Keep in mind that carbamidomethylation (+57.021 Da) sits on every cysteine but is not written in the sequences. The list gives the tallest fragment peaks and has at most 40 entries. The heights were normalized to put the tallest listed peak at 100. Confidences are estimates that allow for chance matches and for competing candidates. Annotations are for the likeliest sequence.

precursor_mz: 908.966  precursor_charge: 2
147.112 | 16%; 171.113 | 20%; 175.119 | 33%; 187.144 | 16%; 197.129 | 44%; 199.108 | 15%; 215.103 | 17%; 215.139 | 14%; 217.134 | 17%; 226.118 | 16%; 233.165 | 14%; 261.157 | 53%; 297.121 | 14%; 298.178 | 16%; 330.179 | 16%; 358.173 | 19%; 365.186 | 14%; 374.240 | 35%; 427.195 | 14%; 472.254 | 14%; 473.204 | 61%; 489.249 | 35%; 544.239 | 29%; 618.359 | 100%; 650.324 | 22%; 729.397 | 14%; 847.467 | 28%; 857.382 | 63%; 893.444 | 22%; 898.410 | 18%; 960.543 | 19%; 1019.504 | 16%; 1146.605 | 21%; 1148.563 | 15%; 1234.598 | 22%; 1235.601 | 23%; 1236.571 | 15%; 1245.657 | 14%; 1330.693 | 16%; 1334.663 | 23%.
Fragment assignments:
147.112  y1 +K
261.157  y2 +N
374.240  y3 +L
618.359  y5 +PF
847.467  y7 +TQ
960.543  y8 +I
358.173  b3 +(pyro)-QFV
473.204  b4 +D
544.239  b5 +A
857.382  b8 +QNA
729.397  y6-NH3
330.179  a3
187.144  int IT-CO
197.129  int IT-H2O
215.103  int VD
215.139  int IT
226.118  int QP
472.254  int PFLN
Best hit: (pyro)-QFVDAQNAITQPFLNK, very high, 99%
Modified residues: cyclisation to pyroglutamate on the N-terminus; Formula: C83H125N21O25; Bonds covered: 9 of 15; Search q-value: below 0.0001; Observed mass: 1815.917 Da; Order not fixed by the main ion series: Q1-V3, Q6-A8, T10-Q11, P12-F13

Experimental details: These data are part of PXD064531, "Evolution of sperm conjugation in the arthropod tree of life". Conditions of this sample: organism: Cuerna striata; material: spermatostyles (pooled from several males); extract: SDS-PAGE gel slice, in-gel tryptic digest; fraction: gel slice 2. The enzyme used for digestion was trypsin. Spectra from Orbitrap Fusion Lumos.